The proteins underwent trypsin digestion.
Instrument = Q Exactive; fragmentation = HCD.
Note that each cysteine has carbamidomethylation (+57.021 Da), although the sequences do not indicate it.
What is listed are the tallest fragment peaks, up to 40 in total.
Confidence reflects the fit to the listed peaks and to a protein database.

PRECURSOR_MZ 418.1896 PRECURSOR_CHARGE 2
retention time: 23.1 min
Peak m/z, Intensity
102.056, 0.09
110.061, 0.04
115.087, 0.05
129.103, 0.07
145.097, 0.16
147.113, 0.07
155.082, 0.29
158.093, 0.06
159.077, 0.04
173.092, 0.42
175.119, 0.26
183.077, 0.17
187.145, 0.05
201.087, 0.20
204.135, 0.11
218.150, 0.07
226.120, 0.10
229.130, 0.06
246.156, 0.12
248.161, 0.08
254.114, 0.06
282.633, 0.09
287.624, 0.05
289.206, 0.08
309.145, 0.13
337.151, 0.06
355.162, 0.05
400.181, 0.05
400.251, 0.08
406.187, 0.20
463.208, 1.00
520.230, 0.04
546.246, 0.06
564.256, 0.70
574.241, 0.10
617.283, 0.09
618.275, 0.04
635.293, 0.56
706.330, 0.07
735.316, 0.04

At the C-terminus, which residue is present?
Arginine [R].

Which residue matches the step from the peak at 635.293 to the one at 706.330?
Subtraction gives 71.037, which matches the residue mass of alanine (A) (71.037).

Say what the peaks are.
175.119 y1, 246.156 y2, 406.187 y3, 463.208 y4, 564.256 y5, 282.633 y5++, 635.293 y6, 706.330 y7, 201.087 b2, 158.093 y1-NH3, 229.130 y2-NH3, 546.246 y5-H2O, 617.283 y6-H2O, 309.145 y6-H2O++, 183.077 b2-H2O, 254.114 b3-H2O, 355.162 b4-H2O, 102.056 a1, 173.092 a2, 159.077 TG internal

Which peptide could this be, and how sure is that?
EAATGCAR
Reliability: 0.99